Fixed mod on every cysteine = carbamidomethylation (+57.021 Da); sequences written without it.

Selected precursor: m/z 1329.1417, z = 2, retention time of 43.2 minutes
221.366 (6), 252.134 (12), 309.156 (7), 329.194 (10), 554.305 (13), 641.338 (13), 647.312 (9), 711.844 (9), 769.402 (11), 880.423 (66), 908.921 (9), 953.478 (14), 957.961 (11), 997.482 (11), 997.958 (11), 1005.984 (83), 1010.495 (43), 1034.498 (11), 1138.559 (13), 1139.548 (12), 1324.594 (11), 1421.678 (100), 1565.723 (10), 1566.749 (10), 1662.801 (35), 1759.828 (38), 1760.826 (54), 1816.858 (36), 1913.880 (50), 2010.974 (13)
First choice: GFSGLQGPPGPPGSPGEQGPSGASGPAGPR
Chance of being right: 0.99
Modifications: none; Error: +2.2 ppm; Bond coverage: 15 of 29; Species: Homo sapiens; Observed mass: 2656.269 Da
Assigned peaks: 252.134: int(GPP), 309.156: int(GPPG), 329.194: y_3, 554.305: y_6, 641.338: y_7, 647.312: b_7, 769.402: y_9, 880.423: y_20(2+), 908.921: y_21(2+), 953.478: y_11, 997.482: y_23-NH3(2+), 1005.984: y_23(2+), 1010.495: y_12, 1034.498: y_24(2+), 1138.559: y_13, 1421.678: y_16, 1565.723: y_18, 1662.801: y_19, 1759.828: y_20, 1760.826: y_20 iso1, 1816.858: y_21, 1913.880: y_22, 2010.974: y_23

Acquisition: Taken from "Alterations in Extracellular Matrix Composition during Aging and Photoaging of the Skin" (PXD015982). Derived from Homo sapiens. Sample conditions: material: skin, inner arm (sun-protected); extract: cellular fraction (NaCl/CHAPS). For digestion, trypsin was used. Analysis was carried out on LTQ Orbitrap Velos.